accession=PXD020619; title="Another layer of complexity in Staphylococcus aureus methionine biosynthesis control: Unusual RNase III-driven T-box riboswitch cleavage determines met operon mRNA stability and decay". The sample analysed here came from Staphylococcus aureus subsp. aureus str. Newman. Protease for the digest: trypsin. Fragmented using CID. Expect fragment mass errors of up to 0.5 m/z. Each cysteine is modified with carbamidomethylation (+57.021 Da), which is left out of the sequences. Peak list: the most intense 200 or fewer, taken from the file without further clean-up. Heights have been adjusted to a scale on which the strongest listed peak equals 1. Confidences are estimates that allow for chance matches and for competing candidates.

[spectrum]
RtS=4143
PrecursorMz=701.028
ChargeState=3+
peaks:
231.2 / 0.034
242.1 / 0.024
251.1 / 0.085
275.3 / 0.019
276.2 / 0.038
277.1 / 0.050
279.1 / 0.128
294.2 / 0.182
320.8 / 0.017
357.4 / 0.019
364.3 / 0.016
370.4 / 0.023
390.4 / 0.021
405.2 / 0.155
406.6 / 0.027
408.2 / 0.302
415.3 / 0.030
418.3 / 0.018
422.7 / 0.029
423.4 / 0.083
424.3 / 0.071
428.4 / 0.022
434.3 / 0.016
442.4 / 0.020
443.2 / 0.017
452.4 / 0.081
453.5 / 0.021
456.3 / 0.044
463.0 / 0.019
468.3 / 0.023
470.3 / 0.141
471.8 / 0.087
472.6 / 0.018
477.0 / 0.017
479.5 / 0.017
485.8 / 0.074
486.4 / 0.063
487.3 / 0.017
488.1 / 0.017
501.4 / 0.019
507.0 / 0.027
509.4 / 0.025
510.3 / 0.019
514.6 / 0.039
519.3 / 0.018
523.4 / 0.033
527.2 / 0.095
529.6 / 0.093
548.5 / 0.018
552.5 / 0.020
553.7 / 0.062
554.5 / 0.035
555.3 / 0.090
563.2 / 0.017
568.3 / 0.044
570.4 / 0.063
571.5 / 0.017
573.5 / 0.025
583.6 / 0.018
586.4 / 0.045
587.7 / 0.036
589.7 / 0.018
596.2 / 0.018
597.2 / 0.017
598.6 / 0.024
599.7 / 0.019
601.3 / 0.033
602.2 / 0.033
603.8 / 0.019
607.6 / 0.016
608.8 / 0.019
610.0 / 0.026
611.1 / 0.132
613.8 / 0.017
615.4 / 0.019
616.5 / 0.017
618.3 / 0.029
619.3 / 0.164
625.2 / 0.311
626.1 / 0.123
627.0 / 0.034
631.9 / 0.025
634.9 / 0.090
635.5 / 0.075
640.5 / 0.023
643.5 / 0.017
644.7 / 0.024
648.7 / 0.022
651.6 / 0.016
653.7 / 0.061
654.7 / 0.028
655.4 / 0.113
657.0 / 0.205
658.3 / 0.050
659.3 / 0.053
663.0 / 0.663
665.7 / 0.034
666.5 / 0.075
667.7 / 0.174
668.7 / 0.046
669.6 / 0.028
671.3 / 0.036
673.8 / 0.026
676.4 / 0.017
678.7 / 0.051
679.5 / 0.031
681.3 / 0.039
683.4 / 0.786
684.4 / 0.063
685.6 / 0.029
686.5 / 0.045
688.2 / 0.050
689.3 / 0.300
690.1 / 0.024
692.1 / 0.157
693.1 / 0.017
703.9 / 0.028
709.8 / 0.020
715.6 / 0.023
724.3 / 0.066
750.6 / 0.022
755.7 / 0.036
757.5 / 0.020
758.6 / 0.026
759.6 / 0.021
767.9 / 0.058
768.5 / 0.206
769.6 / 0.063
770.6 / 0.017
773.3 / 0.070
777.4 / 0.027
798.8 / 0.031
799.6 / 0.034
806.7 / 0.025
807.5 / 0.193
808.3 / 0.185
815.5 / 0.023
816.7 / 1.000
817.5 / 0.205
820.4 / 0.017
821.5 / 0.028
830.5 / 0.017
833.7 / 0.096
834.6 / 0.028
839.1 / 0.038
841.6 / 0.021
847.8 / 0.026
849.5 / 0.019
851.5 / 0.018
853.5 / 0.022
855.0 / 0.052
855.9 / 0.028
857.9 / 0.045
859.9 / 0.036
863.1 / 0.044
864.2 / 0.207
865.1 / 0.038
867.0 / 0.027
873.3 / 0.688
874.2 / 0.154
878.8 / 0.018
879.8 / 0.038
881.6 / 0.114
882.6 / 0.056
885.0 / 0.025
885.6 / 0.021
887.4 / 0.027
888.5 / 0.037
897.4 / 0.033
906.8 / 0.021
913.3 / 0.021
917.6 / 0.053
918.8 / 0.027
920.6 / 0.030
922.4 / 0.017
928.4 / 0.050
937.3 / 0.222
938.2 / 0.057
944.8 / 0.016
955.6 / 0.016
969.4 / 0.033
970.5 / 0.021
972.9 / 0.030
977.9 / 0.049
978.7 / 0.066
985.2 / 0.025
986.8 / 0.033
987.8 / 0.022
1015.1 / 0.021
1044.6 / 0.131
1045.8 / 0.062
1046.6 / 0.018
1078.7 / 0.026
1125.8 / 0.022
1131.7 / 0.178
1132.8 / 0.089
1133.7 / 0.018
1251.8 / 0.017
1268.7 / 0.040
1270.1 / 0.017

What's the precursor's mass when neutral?
From (m/z − 1.00728) × 3 we get 2100.062 Da.

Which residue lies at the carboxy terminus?
That is lysine (K).

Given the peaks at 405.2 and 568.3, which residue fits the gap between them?
Spacing 163.1 -> tyrosine (Y), residue mass 163.1.

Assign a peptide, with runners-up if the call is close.
DLKLPEHHSYIISYNGSK
Estimated probability: 99%

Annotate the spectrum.
405.2 → y4
452.4 → b4-18
453.5 → b4-18 13C
470.3 → b4
529.6 → b9(2+)
568.3 → y5
611.1 → b10(2+)
625.2 → y16(3+)
634.9 → y11(2+)
655.4 → y6
663.0 → y17(3+)
667.7 → b11(2+)
768.5 → y7
769.6 → y7 13C
807.5 → y14-18(2+)
816.7 → y14(2+)
833.7 → b7
834.6 → b7 13C
864.2 → y15-18(2+)
873.3 → y15(2+)
881.6 → y8
882.6 → y8 13C
937.3 → y16(2+)
1044.6 → y9
1045.8 → y9 13C
1131.7 → y10
1132.8 → y10 13C
1268.7 → y11

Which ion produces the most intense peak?
Peak at m/z 816.7, assigned y14(2+): the last 14 residues (PEHHSYIISYNGSK), charge 2+.

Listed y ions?
y4, y5, y6, y7, y8, y9, y10, y11, y14, y15, y16 and y17.